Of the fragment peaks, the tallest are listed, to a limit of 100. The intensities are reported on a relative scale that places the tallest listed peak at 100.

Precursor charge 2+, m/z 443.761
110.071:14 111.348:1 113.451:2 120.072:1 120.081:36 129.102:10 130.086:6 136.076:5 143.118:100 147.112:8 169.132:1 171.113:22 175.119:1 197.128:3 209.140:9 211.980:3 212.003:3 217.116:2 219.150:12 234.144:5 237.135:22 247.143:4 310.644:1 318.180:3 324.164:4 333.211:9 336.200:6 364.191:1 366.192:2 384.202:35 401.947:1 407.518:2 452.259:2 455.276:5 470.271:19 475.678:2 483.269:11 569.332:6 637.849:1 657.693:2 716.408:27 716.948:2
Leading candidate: AVFVHVSK (very high)
Mods: none
Chemical formula: C42H67N11O10
Calculated monoisotopic mass: 885.5072 Da
Backbone bonds with an ion: 6 of 7
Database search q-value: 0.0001
Protein: Glycerol-3-phosphate dehydrogenase [NAD(P)+] (gpsA, P46919)
Organism: Bacillus subtilis
Neutral mass: 885.507 Da
Assigned peaks:
147.112  y1
234.144  y2
333.211  y3
470.271  y4
569.332  y5
716.408  y6
171.113  b2
318.180  b3
129.102  y1-H2O
130.086  y1-NH3
217.116  y2-NH3
452.259  y4-H2O
143.118  a2
209.140  internal-VH-CO
219.150  internal-VF-CO
237.135  internal-VH
247.143  internal-VF
324.164  internal-HVS
336.200  internal-VHV
384.202  internal-FVH
483.269  internal-VFVH
110.071  imm. H
120.081  imm. F

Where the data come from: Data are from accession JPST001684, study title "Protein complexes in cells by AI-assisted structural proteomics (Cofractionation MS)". The sample material stems from Bacillus subtilis subsp. subtilis str. 168. The sample: strain: 168. The protease here was trypsin. Analysis was carried out on Q Exactive.